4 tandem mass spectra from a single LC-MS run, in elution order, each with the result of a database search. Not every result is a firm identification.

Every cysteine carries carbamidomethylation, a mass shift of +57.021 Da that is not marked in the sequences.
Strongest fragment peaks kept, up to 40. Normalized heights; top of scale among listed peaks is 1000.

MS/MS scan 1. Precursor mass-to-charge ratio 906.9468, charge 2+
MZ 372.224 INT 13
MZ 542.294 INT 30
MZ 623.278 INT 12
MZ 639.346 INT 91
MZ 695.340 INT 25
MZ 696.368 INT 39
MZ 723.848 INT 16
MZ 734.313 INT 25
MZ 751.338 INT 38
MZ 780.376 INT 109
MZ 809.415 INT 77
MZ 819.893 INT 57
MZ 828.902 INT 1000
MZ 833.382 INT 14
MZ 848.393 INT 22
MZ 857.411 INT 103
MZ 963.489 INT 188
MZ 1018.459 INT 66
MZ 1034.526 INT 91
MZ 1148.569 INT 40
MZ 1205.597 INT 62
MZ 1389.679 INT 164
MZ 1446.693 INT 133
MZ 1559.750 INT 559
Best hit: no reliable match

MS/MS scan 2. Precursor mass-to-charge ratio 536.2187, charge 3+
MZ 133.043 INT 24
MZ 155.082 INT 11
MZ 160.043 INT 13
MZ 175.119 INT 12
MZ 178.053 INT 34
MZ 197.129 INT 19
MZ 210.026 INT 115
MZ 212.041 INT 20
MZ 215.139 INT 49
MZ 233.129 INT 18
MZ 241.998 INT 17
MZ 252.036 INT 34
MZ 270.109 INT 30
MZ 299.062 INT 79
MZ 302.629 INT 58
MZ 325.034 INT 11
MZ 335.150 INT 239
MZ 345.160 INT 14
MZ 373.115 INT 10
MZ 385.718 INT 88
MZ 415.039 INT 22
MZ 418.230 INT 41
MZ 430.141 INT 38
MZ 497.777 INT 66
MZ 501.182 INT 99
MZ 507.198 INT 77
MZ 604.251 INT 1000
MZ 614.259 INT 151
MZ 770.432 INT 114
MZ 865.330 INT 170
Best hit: GPDCAIQTCPGDCR (0.99)
Error: +0.5 ppm | Cleavages seen: 9 of 13
Peak assignments:
MZ 133.043 INT 24 = imm. C(cam)
MZ 155.082 INT 11 = b2
MZ 160.043 INT 13 = ?
MZ 175.119 INT 12 = y1
MZ 178.053 INT 34 = ?
MZ 197.129 INT 19 = ?
MZ 210.026 INT 115 = ?
MZ 212.041 INT 20 = ?
MZ 215.139 INT 49 = ?
MZ 233.129 INT 18 = ?
MZ 241.998 INT 17 = ?
MZ 252.036 INT 34 = ?
MZ 270.109 INT 30 = b3
MZ 299.062 INT 79 = ?
MZ 302.629 INT 58 = y5 2+
MZ 325.034 INT 11 = ?
MZ 335.150 INT 239 = y2
MZ 345.160 INT 14 = internal CAI
MZ 373.115 INT 10 = ?
MZ 385.718 INT 88 = ?
MZ 415.039 INT 22 = ?
MZ 418.230 INT 41 = ?
MZ 430.141 INT 38 = b4
MZ 497.777 INT 66 = ?
MZ 501.182 INT 99 = ?
MZ 507.198 INT 77 = y4
MZ 604.251 INT 1000 = y5
MZ 614.259 INT 151 = b6
MZ 770.432 INT 114 = ?
MZ 865.330 INT 170 = y7

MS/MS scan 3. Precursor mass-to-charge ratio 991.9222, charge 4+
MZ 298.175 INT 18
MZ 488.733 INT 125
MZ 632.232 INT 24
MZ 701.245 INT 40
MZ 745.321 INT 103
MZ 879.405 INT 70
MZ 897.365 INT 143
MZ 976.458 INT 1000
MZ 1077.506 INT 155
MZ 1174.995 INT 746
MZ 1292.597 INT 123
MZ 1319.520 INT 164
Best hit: IECQDVLDCADPVTPPGECCPVCSQTPGGGNTNFGR (0.60)
Peak assignments:
MZ 298.175 INT 18 = internal PVT
MZ 488.733 INT 125 = y10 2+
MZ 632.232 INT 24 = ?
MZ 701.245 INT 40 = ?
MZ 745.321 INT 103 = b6
MZ 879.405 INT 70 = y9
MZ 897.365 INT 143 = ?
MZ 976.458 INT 1000 = y10
MZ 1077.506 INT 155 = y11
MZ 1174.995 INT 746 = y22 2+
MZ 1292.597 INT 123 = y13
MZ 1319.520 INT 164 = b11

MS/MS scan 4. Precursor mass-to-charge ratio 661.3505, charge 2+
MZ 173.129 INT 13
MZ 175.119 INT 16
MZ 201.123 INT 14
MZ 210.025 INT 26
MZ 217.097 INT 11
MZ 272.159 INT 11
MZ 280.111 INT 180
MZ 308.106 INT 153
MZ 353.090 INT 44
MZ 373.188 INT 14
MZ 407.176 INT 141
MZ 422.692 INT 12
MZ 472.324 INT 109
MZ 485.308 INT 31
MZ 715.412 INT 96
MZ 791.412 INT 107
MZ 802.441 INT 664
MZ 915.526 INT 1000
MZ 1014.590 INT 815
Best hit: CFVLSQDLAIR (0.99)
Error: +0.3 ppm | Cleavages seen: 6 of 10
Peak assignments:
MZ 173.129 INT 13 = internal LS-CO
MZ 175.119 INT 16 = y1
MZ 201.123 INT 14 = internal LS
MZ 210.025 INT 26 = ?
MZ 217.097 INT 11 = ?
MZ 272.159 INT 11 = ?
MZ 280.111 INT 180 = a2
MZ 308.106 INT 153 = b2
MZ 353.090 INT 44 = ?
MZ 373.188 INT 14 = ?
MZ 407.176 INT 141 = b3
MZ 422.692 INT 12 = ?
MZ 472.324 INT 109 = y4
MZ 485.308 INT 31 = ?
MZ 715.412 INT 96 = y6
MZ 791.412 INT 107 = ?
MZ 802.441 INT 664 = y7
MZ 915.526 INT 1000 = y8
MZ 1014.590 INT 815 = y9

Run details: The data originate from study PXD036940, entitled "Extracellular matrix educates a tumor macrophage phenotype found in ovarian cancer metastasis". The sample is from Homo sapiens. Decellularized tissue sections; ECM enriched, solubilized in 8 M urea, reduced, alkylated, Lys-C and trypsin digested; label-free nanoUPLC-MS/MS (Orbitrap), Mascot search. The sample: clinical group: ovarian cancer metastasis; extract: ECM enrichment, urea solubilization, trypsin digest. Protein cleavage by trypsin. Recorded on Q Exactive.